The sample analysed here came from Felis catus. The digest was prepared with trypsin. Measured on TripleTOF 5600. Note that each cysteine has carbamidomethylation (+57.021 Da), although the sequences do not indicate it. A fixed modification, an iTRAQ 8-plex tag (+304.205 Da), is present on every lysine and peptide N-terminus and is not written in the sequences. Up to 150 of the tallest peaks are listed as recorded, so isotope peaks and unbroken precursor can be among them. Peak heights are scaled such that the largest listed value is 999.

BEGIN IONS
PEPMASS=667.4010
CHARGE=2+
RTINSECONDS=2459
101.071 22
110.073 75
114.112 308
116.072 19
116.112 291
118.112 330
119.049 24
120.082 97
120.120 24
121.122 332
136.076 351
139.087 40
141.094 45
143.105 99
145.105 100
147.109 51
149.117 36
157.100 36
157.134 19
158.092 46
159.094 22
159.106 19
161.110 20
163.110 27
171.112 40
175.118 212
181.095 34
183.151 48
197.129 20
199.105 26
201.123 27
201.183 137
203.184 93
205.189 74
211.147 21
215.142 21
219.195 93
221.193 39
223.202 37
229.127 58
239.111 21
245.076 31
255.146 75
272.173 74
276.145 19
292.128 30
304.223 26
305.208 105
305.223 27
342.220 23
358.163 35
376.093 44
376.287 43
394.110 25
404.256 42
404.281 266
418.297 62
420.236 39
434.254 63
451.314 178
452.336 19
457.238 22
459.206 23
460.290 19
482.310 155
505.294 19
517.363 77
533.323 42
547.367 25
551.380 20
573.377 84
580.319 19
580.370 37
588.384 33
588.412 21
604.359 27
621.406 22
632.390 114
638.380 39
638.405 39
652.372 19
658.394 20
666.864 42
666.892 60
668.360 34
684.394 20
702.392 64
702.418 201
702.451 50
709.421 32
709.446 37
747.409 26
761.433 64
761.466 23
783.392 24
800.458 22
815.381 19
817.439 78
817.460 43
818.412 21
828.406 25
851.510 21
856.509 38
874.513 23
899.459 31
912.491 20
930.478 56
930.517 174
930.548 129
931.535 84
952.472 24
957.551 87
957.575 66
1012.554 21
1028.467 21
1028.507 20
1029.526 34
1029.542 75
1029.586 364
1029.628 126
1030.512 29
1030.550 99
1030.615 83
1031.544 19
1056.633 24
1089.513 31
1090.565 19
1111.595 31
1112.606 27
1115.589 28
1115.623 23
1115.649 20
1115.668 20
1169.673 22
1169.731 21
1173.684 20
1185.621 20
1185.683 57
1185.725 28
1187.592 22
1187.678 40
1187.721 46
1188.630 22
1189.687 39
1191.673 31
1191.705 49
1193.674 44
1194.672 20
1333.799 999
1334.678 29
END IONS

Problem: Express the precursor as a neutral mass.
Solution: 1332.787 Da = 2 × (m/z − 1.00728).

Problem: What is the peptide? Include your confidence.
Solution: VLDELTLAR (very high)

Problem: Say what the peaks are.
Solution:
1333.799: parent
121.122: tag reporter
118.112: tag reporter
114.112: tag reporter
116.112: tag reporter
404.281: b1
175.118: y1
702.418: y6
930.517: y8
632.390: b3
957.551: b6-H2O
573.377: y5
817.439: y7
517.363: b2
761.433: b4
229.127: y2-NH3
158.092: y1-NH3
376.287: a1
856.509: b5-H2O
358.163: internal-LDE
120.120: tag reporter
874.513: b5
459.206: internal-DELT
658.394: parent-H2O^2
684.394: y6-H2O
460.290: y4

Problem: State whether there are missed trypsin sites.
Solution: Missed cleavages: none.

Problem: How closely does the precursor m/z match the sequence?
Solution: Calculated m/z 667.4033 implies an error of -3.4 ppm.